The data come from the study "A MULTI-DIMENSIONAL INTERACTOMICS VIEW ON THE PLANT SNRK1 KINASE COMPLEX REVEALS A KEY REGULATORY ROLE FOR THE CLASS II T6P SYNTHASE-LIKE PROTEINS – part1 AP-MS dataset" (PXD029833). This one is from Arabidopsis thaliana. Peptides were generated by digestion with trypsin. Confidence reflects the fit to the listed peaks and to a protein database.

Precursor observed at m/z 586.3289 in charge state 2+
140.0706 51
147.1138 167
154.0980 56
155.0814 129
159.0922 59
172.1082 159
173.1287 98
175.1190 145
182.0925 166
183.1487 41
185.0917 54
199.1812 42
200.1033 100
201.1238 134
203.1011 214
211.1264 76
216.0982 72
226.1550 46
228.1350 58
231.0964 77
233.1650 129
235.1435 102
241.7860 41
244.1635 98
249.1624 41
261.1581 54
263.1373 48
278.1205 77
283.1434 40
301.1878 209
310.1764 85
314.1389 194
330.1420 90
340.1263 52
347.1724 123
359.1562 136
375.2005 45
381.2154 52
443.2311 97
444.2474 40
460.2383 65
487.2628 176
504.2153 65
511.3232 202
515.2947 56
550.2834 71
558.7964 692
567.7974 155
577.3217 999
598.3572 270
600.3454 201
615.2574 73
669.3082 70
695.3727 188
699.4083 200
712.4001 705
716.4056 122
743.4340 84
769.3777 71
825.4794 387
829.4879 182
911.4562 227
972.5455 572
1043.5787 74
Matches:
1) QAFLNSPIGPK, 0.99
Chemical formula: C54H86N14O15
Calculated mass: 1170.6397 Da
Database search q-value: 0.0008
Measured neutral mass: 1170.643 Da
Specificity: one end was not made by the enzyme
Fragment ions: 147.1138 -> y1, 155.0814 -> internal GP, 172.1082 -> a2, 182.0925 -> b2-H2O, 185.0917 -> internal SP, 200.1033 -> b2, 226.1550 -> y2-H2O, 228.1350 -> internal LN, 233.1650 -> internal FL-CO, 244.1635 -> y2, 261.1581 -> internal FL, 301.1878 -> y3, 330.1420 -> b3-NH3, 347.1724 -> b3, 375.2005 -> internal FLN, 443.2311 -> b4-NH3, 511.3232 -> y5, 577.3217 -> precursor-H2O++, 598.3572 -> y6, 695.3727 -> y7-NH3, 712.4001 -> y7, 825.4794 -> y8, 911.4562 -> b9-NH3, 972.5455 -> y9, 1043.5787 -> y10